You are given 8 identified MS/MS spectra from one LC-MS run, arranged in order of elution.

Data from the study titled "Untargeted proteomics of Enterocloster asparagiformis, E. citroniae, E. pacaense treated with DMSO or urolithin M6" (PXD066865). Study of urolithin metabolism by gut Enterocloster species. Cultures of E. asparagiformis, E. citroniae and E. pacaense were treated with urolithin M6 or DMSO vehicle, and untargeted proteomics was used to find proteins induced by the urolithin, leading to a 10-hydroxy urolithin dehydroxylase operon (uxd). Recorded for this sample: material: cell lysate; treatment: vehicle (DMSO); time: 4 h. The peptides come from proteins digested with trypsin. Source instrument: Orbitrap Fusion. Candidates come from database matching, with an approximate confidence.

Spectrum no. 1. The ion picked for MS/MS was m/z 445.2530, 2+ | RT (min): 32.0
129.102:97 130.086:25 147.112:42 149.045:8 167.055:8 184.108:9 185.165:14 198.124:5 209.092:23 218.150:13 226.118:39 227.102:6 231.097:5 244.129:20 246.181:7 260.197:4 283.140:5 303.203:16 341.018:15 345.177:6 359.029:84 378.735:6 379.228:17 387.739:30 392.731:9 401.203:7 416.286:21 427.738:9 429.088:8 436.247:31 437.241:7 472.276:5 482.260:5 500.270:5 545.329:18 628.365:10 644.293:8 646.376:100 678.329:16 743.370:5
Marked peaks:
- y1-H2O, 129.102
- y1-NH3, 130.086
- y1, 147.112
- b2-H2O, 226.118
- b2-NH3, 227.102
- internal TE, 231.097
- b2, 244.129
- y2, 246.181
- y3, 303.203
- b3, 345.177
- y7-H2O++, 378.735
- y7-NH3++, 379.228
- y7++, 387.739
- internal TELG, 401.203
- y4, 416.286
- precursor-H2O++, 436.247
- internal KTEL, 472.276
- y5, 545.329
- y6-H2O, 628.365
- y6, 646.376
Match: DKTELGVK (very high, 99%)
PTMs: none
Formula: C38H68N10O14
Calculated monoisotopic mass: 888.4916 Da
Backbone bonds with an ion: 7 of 7
Taxon: [Clostridium] asparagiforme
Order not fixed by the main ion series: none

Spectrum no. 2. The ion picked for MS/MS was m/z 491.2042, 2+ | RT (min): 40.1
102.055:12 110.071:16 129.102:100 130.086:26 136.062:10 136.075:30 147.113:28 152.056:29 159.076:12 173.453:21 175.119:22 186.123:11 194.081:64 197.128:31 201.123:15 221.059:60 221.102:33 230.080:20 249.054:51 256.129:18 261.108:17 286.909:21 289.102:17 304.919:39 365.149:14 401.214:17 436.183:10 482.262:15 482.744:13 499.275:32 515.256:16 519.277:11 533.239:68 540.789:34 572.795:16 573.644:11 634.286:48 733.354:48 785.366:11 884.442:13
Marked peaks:
- y1-H2O, 129.102
- y1-NH3, 130.086
- y1, 147.113
- y2-H2O, 186.123
- a2, 221.059
- b2, 249.054
- y3, 365.149
- y4, 436.183
- y5, 533.239
- y6, 634.286
- y7, 733.354
Match: SC[+58.0055]VTPAC[+58.0055]GK (high, 90%)
Taxon: Enterocloster citroniae

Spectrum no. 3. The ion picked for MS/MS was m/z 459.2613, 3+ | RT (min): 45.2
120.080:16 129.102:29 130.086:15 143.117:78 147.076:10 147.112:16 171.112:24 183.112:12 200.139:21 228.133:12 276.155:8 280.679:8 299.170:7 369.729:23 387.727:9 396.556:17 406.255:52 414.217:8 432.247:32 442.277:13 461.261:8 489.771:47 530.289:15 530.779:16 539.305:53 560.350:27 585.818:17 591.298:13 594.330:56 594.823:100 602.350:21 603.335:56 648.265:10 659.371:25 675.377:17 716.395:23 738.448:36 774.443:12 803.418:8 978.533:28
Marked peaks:
- immonium F, 120.080
- y1-H2O, 129.102
- y1-NH3, 130.086
- a2, 143.117
- y1, 147.112
- b2, 171.112
- internal VQ-CO, 200.139
- internal VQ, 228.133
- y2, 276.155
- y4++, 280.679
- b3, 299.170
- y6++, 387.727
- y7++, 461.261
- y8++, 489.771
- y9++, 539.305
- y4, 560.350
- y10-H2O++, 594.330
- y10-NH3++, 594.823
- y10++, 603.335
- y5, 675.377
- y6, 774.443
- y8, 978.533
Match: AVQVGFVDKREK (very high, 99%)
PTMs: none
Formula: C61H102N18O18
Calculated monoisotopic mass: 1374.7619 Da
Backbone bonds with an ion: 9 of 11
Order not fixed by the main ion series: A1-V2, K9-R10

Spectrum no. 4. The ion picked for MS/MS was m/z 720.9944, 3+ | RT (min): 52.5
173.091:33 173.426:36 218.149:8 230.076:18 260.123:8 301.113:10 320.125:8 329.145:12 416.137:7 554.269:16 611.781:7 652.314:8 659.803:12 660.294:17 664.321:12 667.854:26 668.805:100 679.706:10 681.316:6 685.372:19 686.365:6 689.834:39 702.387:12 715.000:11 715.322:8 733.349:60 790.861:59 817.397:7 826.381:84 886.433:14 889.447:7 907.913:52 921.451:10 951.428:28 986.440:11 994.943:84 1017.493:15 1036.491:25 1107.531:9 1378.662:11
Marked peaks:
- b2, 173.091
- y2, 218.149
- b3, 260.123
- b4-H2O, 329.145
- y12-NH3++, 681.316
- y12++, 689.834
- y6, 702.387
- precursor-NH3+++, 715.322
- y13++, 733.349
- y14++, 790.861
- y15++, 826.381
- y16++, 907.913
- y17++, 951.428
- y18++, 994.943
- y9, 1017.493
- y12, 1378.662
Match: TASSYADSPTYEADREQAAK (very high, 99%)
PTMs: none
Formula: C90H137N25O37
Calculated monoisotopic mass: 2159.9607 Da
Backbone bonds with an ion: 10 of 19
Order not fixed by the main ion series: T1-A2, P9-Y11, E12-D14, R15-A18, A19-K20

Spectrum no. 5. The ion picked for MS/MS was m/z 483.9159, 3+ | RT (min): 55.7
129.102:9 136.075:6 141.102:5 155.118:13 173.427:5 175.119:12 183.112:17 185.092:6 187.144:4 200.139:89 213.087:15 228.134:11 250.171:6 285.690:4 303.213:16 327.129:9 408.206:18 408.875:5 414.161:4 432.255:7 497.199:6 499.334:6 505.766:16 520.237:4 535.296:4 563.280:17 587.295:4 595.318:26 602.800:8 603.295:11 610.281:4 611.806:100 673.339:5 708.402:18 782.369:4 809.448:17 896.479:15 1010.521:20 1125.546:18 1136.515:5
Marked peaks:
- immonium Y, 136.075
- y1, 175.119
- internal PD-CO, 185.092
- a2, 200.139
- internal PD, 213.087
- b2, 228.134
- y2, 303.213
- internal PDN, 327.129
- y10+++, 408.206
- internal PDNS, 414.161
- y3, 432.255
- y8++, 505.766
- y9++, 563.280
- y4, 595.318
- y10-H2O++, 602.800
- y10-NH3++, 603.295
- y10++, 611.806
- y5, 708.402
- y6, 809.448
- y7, 896.479
- y8, 1010.521
- y9, 1125.546
Match: NLPDNSTIYEKR (very high, 99%)
PTMs: none
Formula: C62H100N18O22
Calculated monoisotopic mass: 1448.7260 Da
Backbone bonds with an ion: 10 of 11
Taxon: [Clostridium] asparagiforme
Order not fixed by the main ion series: N1-L2

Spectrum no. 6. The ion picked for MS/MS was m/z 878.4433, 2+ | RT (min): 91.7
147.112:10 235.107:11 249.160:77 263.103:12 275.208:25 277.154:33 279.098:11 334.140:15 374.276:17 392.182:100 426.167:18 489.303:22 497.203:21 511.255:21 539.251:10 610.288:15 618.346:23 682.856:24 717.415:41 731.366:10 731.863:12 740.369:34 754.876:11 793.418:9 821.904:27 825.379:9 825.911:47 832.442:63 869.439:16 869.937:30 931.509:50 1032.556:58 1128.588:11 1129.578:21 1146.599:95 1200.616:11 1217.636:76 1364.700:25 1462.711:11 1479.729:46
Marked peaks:
- y1, 147.112
- internal DF-CO, 235.107
- a2, 249.160
- internal DF, 263.103
- y2, 275.208
- b2, 277.154
- internal YD, 279.098
- internal DFA, 334.140
- y3, 374.276
- b3, 392.182
- internal YDF, 426.167
- y4, 489.303
- internal YDFA, 497.203
- a4, 511.255
- b4, 539.251
- b5, 610.288
- y5, 618.346
- y12++, 682.856
- y6, 717.415
- y13-H2O++, 731.366
- y13-NH3++, 731.863
- y13++, 740.369
- y14++, 821.904
- b7, 825.379
- y7, 832.442
- precursor-H2O++, 869.439
- precursor-NH3++, 869.937
- y8, 931.509
- y9, 1032.556
- y10-H2O, 1128.588
- y10-NH3, 1129.578
- y10, 1146.599
- y11-NH3, 1200.616
- y11, 1217.636
- y12, 1364.700
- y13-NH3, 1462.711
- y13, 1479.729
Match: IYDFANTVDVEDVKK (very high, 99%)
PTMs: none
Formula: C79H122N18O27
Calculated monoisotopic mass: 1754.8727 Da
Backbone bonds with an ion: 14 of 14
Taxon: Enterocloster citroniae
Order not fixed by the main ion series: none

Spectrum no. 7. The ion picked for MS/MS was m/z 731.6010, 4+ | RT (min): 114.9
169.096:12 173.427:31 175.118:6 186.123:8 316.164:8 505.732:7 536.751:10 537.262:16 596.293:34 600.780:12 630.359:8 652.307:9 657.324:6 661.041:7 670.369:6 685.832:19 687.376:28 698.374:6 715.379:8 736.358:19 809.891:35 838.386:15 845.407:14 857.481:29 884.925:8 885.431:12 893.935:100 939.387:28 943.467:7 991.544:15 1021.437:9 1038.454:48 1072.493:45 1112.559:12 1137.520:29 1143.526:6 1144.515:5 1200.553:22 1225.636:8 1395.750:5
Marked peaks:
- internal PA, 169.096
- y1, 175.118
- internal PAF, 316.164
- y8++, 536.751
- y16+++, 596.293
- y10++, 600.780
- y5, 652.307
- y11++, 657.324
- y12++, 685.832
- y13++, 736.358
- y14++, 809.891
- y6, 838.386
- y15++, 845.407
- y16-H2O++, 884.925
- y16-H2O++ isotope, 885.431
- y16++, 893.935
- b8, 939.387
- y17++, 943.467
- b9-NH3, 1021.437
- b9, 1038.454
- y8, 1072.493
- b10, 1137.520
- y9, 1143.526
- y10, 1200.553
Match: VKDTNGC[+58.0055]YVVPAFTGLGAPHWDQYAR (high, 90%)
Probably mixed in: NVNLDIKEGEILGIGGLAGQGK [z=3] - y7 630.359, y8 687.376, y10 857.481, b10 1112.559, b11 1225.636, b13 1395.750

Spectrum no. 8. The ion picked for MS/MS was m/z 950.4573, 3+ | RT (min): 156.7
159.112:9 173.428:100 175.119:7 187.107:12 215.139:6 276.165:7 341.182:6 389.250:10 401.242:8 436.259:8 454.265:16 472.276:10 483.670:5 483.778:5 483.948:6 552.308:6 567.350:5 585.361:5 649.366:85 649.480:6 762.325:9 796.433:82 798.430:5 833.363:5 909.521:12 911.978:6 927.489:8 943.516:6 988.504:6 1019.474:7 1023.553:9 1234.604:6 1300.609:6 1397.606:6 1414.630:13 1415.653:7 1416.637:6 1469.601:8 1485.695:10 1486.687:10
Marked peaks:
- a2, 159.112
- y1, 175.119
- b2, 187.107
- internal LT, 215.139
- y2, 276.165
- y3, 389.250
- b4, 401.242
- b5-H2O, 454.265
- b5, 472.276
- y4, 552.308
- b6-H2O, 567.350
- b6, 585.361
- y5, 649.366
- y6, 796.433
- y7, 909.521
- y8, 1023.553
- y11-NH3, 1397.606
- y11, 1414.630
Match: SVLTAIDGTEYTLADDC[+58.0055]NIFPYLTR (high, 90%)
Taxon: Enterocloster hominis